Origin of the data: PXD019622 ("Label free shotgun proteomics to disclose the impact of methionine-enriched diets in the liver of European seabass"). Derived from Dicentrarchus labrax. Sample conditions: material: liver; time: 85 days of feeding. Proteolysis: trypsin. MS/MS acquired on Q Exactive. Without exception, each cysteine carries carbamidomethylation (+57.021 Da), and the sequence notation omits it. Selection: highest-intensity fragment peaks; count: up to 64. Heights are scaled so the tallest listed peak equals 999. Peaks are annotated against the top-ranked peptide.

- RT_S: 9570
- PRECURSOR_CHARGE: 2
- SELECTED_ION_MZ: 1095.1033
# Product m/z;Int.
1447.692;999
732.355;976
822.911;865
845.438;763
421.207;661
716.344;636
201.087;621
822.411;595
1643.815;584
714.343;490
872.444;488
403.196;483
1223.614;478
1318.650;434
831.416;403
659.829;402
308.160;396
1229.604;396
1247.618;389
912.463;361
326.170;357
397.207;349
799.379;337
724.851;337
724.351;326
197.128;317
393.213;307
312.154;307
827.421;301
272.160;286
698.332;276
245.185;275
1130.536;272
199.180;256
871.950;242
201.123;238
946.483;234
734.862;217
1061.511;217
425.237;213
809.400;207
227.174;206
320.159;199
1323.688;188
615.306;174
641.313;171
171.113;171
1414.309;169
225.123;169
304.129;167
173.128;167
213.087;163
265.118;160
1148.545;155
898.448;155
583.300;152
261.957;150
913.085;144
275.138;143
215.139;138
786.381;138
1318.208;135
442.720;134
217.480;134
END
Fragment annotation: 245.19 y2, 320.16 b3, 421.21 b4, 732.36 b7, 845.44 b8, 946.48 b9, 1061.51 b10, 1148.55 b11, 1247.62 b12, 1318.65 b13, 1447.69 b14, 227.17 y2-H2O, 403.20 b4-H2O, 714.34 b7-H2O, 827.42 b8-H2O, 1130.54 b11-H2O, 1229.60 b12-H2O, 1643.82 b16-H2O, 393.21 a4, 272.16 internal-TVA, 312.15 internal-PDV, 425.24 internal-PDVL, 641.31 internal-PDVLTD
Top candidate: VGYTPDVLTDSVAELTVALLL
Assignment confidence: 0.99
Runners-up: none
PTMs: none
Calculated mass: 2188.1879 Da
Cleavages seen: 11 of 20
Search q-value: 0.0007
Source protein: Glyoxylate reductase/hydroxypyruvate reductase (grhprb, A0A8C4IWT2)
Observed mass: 2188.192 Da
Peptide ends: one end was not made by the enzyme